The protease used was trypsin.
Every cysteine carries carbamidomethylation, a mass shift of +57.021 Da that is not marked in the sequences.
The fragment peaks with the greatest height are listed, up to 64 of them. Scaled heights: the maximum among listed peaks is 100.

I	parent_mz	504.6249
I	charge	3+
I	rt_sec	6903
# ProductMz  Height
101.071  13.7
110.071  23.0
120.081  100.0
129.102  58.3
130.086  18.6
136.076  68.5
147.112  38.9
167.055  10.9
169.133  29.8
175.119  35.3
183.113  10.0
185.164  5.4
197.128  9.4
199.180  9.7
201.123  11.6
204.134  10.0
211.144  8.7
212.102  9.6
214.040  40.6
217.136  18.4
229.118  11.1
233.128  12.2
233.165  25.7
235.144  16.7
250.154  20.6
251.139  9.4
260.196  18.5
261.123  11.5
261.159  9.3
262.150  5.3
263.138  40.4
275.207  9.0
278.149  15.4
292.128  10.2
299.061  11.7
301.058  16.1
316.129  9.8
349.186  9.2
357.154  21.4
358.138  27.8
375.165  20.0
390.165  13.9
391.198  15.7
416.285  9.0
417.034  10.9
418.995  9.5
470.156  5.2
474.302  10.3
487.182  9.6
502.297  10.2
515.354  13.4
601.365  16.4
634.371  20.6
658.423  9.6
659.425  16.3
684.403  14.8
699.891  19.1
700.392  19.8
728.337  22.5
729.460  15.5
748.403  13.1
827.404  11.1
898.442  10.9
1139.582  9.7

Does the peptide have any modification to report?
None to report.

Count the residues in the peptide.
It has 14 residues.

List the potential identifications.
LMDRPDVAVVGVIK - near certain

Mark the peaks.
129.102 -> y(1)-H2O | 130.086 -> y(1)-NH3 | 147.112 -> y(1) | 217.136 -> a(2) | 260.196 -> y(2) | 416.285 -> y(4) | 515.354 -> y(5) | 634.371 -> y(12)++ | 699.891 -> y(13)++ | 700.392 -> y(13)++ isotope | 728.337 -> b(6) | 827.404 -> b(7) | 898.442 -> b(8)

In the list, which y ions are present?
y1, y2, y4, y5, y12 and y13.

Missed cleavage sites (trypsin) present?
Zero missed sites.